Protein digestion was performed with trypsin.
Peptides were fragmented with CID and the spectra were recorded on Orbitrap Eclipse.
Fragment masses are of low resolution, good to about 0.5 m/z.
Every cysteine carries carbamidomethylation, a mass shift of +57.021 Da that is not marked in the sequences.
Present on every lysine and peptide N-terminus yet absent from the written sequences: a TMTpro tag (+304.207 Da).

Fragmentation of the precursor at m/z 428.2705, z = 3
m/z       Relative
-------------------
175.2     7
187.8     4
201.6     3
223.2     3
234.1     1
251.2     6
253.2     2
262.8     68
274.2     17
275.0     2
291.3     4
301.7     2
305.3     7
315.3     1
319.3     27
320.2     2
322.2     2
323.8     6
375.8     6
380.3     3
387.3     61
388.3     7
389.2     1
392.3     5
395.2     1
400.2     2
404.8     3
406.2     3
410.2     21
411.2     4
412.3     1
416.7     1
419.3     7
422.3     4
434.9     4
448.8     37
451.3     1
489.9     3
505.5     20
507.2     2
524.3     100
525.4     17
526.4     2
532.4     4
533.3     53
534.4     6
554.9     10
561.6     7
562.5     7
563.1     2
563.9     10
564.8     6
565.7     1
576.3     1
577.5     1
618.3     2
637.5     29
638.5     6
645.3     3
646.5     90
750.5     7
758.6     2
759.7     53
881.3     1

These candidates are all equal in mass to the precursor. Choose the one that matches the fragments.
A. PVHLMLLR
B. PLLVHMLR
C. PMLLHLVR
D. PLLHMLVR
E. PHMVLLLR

Option C. b and y ions matched to peaks: 9 for A, 4 for B, 16 for C, 7 for D and 4 for E.

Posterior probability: 0.99
Peaks accounted for:
175.2,y1
274.2,y2
387.3,y3
524.3,y4
262.8,y4^2
637.5,y5
319.3,y5^2
750.5,y6
375.8,y6^2
533.3,b2
646.5,b3
759.7,b4
380.3,b4^2
448.8,b5^2
505.5,b6^2
554.9,b7^2
388.3,y3 iso1
525.4,y4 iso1
534.4,b2 iso1
638.5,y5 iso1